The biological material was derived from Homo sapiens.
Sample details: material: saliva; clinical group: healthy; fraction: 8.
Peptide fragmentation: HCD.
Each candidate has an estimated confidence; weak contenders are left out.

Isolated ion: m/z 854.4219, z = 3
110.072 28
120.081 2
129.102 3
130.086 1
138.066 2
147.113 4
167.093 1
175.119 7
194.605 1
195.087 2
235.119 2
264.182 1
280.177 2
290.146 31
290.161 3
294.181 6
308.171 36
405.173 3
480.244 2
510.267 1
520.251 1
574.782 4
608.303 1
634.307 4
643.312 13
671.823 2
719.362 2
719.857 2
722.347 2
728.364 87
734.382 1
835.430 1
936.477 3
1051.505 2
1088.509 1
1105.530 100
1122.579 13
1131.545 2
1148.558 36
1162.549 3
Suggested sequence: NTFHQYSVKLGHPDTLNQGEFK via the M+1 peak
Assignment confidence: 0.75
Other candidates: N[Deamidated]TFHQYSVKLGHPDTLNQGEFK (prob. 0.10); something unlisted (prob. 0.15)
Protein match: Protein S100-A9 (S100A9, P06702)
Position in protein: 17-38
Neutral mass: 2560.244 Da (M+1 peak)
Ions assigned for the first candidate: y1 (147.113); y2 (294.181); y4 (480.244); y5 (608.303); y6 (722.347); y7 (835.430); y8 (936.477); y9 (1051.505); y10 (1148.558); y10²⁺ (574.782); y11²⁺ (643.312); y12²⁺ (671.823); y13²⁺ (728.364); y1-H2O (129.102); y1-NH3 (130.086); y11-H2O²⁺ (634.307); y13-H2O²⁺ (719.362); y13-NH3²⁺ (719.857); b9-NH3 (1088.509); internal GH-CO (167.093); internal GH (195.087); internal HP (235.119); internal LGH (308.171); imm H (110.072); imm F (120.081)